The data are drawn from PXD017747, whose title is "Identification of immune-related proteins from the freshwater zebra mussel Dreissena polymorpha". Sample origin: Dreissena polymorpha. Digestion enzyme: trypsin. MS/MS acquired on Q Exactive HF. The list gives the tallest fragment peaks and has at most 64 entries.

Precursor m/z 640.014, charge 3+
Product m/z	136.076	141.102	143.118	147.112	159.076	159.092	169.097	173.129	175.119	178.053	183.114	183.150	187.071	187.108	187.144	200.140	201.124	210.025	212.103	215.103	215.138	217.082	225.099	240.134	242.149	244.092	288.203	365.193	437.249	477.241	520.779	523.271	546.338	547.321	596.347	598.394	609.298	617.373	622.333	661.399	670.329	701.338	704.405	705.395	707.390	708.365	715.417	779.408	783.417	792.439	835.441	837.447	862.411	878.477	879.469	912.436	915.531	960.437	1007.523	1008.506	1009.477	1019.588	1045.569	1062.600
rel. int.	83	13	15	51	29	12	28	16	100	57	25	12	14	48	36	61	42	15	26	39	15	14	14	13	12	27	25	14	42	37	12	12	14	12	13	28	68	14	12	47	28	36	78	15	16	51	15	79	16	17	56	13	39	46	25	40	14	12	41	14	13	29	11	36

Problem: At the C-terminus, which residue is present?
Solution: R = arginine.

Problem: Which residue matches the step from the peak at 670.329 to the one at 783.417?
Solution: Delta = 113.088; match: leucine or isoleucine (L/I) (residue mass 113.084).

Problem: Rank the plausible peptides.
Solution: NIHSAFLKEVAVGDVYR - high

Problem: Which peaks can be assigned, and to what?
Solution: 136.076 imm. Y, 175.119 y_1, 200.140 a_2, 365.193 b_3, 437.249 y_3, 520.779 b_9^2+, 523.271 b_5, 609.298 y_5, 670.329 b_6, 708.365 y_6, 779.408 y_7, 783.417 b_7, 837.447 y_15-17^2+, 878.477 y_8, 1007.523 y_9